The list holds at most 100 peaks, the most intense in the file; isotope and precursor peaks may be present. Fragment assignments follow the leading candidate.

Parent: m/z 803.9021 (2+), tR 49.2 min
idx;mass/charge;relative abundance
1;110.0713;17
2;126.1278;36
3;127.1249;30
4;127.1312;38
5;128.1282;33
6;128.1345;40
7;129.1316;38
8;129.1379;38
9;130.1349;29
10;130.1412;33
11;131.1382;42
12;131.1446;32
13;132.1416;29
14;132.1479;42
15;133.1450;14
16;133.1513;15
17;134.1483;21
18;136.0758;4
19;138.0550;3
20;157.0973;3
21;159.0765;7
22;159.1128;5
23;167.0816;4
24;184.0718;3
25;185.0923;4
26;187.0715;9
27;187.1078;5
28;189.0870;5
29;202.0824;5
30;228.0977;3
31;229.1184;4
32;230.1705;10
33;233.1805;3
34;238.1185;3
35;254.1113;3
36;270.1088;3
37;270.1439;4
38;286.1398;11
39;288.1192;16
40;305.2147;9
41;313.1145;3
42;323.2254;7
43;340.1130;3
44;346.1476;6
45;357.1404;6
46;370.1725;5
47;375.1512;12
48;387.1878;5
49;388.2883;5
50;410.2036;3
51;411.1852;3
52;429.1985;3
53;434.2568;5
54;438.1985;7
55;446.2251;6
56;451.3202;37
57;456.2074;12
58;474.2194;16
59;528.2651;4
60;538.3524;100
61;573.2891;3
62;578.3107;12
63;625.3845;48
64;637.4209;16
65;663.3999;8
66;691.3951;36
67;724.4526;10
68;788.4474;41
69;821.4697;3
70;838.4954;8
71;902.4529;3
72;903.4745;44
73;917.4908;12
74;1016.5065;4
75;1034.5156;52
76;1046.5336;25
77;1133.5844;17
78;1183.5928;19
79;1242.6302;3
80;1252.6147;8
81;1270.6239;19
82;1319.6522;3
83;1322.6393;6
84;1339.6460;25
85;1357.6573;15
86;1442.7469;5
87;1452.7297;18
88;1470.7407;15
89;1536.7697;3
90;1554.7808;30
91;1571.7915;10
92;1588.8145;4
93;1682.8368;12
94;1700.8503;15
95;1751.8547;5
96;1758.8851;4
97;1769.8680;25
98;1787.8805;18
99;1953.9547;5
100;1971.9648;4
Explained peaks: 451.3202: y1 +K[TMTpro]; 538.3524: y2 +S; 625.3845: y3 +S; 788.4474: y4 +Y; 903.4745: y5 +D; 1034.5156: y6 +M; 1133.5844: y7 +V; 1319.6522: y9 +GE; 187.1078: b2 +VS; 474.2194: b5 +TGE; 573.2891: b6 +V; 1016.5065: y6-H2O; 270.1439: b3-H2O; 456.2074: b5-H2O; 159.1128: a2; 446.2251: a5; 270.1088: internal TGE-H2O; 286.1398: internal GEV; 288.1192: internal TGE; 375.1512: internal STGE; 387.1878: internal TGEV; 136.0758: imm(Y); 305.2147: whole tag; 126.1278: reporter; 127.1249: reporter; 127.1312: reporter; 128.1282: reporter; 128.1345: reporter; 129.1316: reporter; 129.1379: reporter; 130.1349: reporter; 130.1412: reporter; 131.1382: reporter; 131.1446: reporter; 132.1416: reporter; 132.1479: reporter; 133.1450: reporter; 133.1513: reporter; 134.1483: reporter
Match: VSTGEVMDYSSK[TMTpro] (0.99)
Chemical formula: C62[13C]7H112N14[15N]2O25S; Precursor error: +1.0 ppm; Protein match: Protein piccolo (Pclo, Q9JKS6); Taxon: Rattus norvegicus; Order not shown by the fragments: V1-S2, G4-E5

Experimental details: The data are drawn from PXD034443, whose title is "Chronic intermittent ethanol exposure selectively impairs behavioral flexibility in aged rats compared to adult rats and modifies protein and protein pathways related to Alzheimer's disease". The specimen is from Rattus norvegicus. Conditions of this sample: material: hippocampus; time: young adult (8 weeks old at start); tmt mix: ethanol gavage and water gavage rats; fraction: 12. Enzyme used for proteolysis: trypsin. These spectra were measured on Q Exactive HF.